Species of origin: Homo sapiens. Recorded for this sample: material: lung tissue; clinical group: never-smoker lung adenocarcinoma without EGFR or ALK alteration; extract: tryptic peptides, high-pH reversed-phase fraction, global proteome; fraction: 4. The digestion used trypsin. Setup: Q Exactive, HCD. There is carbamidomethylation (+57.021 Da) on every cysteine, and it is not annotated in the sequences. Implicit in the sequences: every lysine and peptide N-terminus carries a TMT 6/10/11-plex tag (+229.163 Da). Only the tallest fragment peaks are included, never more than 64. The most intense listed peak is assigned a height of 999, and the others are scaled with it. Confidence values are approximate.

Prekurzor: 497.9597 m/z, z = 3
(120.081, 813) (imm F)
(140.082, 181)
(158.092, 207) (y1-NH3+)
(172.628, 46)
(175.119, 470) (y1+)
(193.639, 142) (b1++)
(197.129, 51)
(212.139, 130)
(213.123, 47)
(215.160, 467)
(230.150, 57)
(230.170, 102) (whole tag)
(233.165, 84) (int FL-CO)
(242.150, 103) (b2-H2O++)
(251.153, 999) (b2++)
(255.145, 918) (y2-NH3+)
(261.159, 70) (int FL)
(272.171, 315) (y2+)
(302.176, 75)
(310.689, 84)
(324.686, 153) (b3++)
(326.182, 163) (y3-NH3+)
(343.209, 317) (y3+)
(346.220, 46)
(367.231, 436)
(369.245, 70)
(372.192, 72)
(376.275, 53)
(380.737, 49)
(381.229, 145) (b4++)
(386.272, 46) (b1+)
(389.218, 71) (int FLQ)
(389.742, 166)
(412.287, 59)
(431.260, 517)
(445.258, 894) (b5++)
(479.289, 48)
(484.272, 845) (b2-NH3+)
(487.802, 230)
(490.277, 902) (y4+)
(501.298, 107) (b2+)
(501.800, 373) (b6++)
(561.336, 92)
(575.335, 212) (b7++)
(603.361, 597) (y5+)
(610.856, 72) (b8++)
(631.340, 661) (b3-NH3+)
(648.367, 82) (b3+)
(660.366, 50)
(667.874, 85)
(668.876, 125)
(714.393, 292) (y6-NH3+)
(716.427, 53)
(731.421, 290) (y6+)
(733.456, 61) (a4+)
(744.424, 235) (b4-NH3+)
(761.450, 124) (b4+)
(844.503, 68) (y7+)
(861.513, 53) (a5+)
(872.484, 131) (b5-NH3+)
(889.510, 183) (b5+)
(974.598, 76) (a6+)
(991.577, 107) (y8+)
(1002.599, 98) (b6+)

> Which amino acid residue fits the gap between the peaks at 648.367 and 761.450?
Observed 113.083, residue mass 113.084, matched to leucine or isoleucine (L/I).

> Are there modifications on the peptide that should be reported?
No, nothing to report.

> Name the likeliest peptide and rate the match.
1) RDFLQLFAPR 0.99